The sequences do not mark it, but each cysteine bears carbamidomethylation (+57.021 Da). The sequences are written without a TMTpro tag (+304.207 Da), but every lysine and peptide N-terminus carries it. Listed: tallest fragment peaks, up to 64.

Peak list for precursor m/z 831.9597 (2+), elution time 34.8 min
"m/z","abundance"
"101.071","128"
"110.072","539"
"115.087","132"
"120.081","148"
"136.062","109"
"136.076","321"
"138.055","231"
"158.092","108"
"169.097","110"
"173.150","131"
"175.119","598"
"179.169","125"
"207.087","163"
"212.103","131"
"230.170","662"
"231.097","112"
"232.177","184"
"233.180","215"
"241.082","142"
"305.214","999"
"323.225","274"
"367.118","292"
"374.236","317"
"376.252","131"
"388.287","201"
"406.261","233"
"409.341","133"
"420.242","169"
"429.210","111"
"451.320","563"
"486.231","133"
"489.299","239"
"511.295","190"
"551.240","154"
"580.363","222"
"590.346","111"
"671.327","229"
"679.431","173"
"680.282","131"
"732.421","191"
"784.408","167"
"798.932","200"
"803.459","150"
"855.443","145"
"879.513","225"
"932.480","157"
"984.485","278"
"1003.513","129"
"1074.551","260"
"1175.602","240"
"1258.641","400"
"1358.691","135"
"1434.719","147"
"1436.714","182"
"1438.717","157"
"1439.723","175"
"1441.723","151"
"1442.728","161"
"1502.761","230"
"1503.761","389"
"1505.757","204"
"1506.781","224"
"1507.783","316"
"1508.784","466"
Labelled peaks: {"451.320": "y1+", "580.363": "y2+", "679.431": "y3+", "879.513": "y5+", "374.236": "b1+", "511.295": "b2+", "671.327": "b3+", "784.408": "b4+", "855.443": "b5+", "984.485": "b6+", "110.072": "immonium H", "305.214": "whole tag"}
Interpretation: S[Dehydrated]HCIAEVEK
Confidence in the match: 90%
Other candidates: -
PTMs: dehydration on S1
Monoisotopic mass: 1661.9056 Da
Error: -0.5 ppm
Share of listed intensity explained: 27%
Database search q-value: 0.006
Protein match: Albumin (ALB, P02769)
Position in protein: 310-318
Organism: Bos taurus
Precursor neutral mass: 1661.905 Da
Stretches of unproven order: none

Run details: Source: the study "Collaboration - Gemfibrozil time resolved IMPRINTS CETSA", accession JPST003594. Organism: Homo sapiens. Enzyme: trypsin. Spectra were acquired by HCD fragmentation; the instrument was Q Exactive.